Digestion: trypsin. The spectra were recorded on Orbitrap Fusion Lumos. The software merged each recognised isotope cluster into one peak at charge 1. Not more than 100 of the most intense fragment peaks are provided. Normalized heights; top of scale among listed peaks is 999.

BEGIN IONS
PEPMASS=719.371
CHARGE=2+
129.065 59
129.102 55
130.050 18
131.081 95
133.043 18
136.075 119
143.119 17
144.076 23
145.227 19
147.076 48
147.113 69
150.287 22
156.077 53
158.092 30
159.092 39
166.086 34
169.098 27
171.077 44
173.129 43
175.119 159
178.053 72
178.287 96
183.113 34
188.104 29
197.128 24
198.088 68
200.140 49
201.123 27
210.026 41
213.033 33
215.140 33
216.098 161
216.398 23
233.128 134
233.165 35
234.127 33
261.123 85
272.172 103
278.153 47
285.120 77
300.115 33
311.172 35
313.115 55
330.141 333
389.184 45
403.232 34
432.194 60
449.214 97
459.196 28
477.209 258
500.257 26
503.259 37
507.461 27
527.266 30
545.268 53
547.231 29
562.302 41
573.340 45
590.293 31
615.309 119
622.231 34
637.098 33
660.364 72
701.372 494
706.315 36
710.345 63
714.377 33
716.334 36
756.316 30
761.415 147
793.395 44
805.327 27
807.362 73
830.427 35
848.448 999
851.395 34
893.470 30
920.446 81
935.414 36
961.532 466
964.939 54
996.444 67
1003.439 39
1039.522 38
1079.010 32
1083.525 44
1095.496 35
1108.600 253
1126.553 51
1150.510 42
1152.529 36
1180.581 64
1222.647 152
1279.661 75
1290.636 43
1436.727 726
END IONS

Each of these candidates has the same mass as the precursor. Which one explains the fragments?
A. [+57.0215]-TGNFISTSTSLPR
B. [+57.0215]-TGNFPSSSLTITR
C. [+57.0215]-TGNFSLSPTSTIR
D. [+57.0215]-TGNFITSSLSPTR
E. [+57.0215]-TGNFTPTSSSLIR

The peptide is [+57.0215]-TGNFISTSTSLPR (A). Ion matches (b and y): 14 for A, 8 for B, 9 for C, 12 for D and 8 for E.

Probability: 85%
Identified fragments: y1 at 175.119; y2 at 272.172; y5 at 573.340; y6 at 660.364; y7 at 761.415; y8 at 848.448; y9 at 961.532; y10 at 1108.600; y11 at 1222.647; y12 at 1279.661; b2 at 216.098; b3 at 330.141; b4 at 477.209; b5 at 590.293; y1-NH3 at 158.092; b2-H2O at 198.088; b3-NH3 at 313.115; b4-H2O at 459.196; a1 at 131.081; a2 at 188.104; a4 at 449.214; a5 at 562.302; int(IS-CO) at 173.129; int(IS-H2O) at 183.113; int(IS) at 201.123